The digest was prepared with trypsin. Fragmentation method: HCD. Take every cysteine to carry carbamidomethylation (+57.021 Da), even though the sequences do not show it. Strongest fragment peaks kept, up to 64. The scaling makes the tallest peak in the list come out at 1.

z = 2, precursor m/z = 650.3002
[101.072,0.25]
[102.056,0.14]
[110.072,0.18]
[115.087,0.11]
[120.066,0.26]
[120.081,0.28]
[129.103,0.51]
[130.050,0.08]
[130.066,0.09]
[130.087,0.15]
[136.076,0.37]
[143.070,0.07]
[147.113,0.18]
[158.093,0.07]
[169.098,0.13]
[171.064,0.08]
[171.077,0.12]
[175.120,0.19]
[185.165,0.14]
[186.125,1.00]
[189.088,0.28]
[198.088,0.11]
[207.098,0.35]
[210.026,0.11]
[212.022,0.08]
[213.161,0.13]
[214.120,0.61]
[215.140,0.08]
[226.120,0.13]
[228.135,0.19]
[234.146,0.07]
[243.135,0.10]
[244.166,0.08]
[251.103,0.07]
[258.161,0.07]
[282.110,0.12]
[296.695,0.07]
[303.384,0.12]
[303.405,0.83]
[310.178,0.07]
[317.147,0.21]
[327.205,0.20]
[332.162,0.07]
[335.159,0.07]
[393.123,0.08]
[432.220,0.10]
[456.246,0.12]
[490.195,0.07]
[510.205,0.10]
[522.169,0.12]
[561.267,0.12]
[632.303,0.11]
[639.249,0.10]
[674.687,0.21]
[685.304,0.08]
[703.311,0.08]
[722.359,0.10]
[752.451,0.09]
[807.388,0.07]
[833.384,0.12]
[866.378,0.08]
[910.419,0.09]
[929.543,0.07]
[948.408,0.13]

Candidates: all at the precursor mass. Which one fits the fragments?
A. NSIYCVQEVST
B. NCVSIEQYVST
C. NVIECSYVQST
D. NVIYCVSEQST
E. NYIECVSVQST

C, peptide NVIECSYVQST. Compare the matched b and y ions: 2 for A, 3 for B, 8 for C, 5 for D and 4 for E.

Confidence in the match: secure, 99%
Peaks accounted for: 120.066: y1; 207.098: y2; 335.159: y3; 214.120: b2; 327.205: b3; 456.246: b4; 703.311: b6; 866.378: b7; 102.056: y1-H2O; 189.088: y2-H2O; 317.147: y3-H2O; 310.178: b3-NH3; 685.304: b6-H2O; 186.125: a2; 510.205: internal CSYV; 101.072: immonium Q; 136.076: immonium Y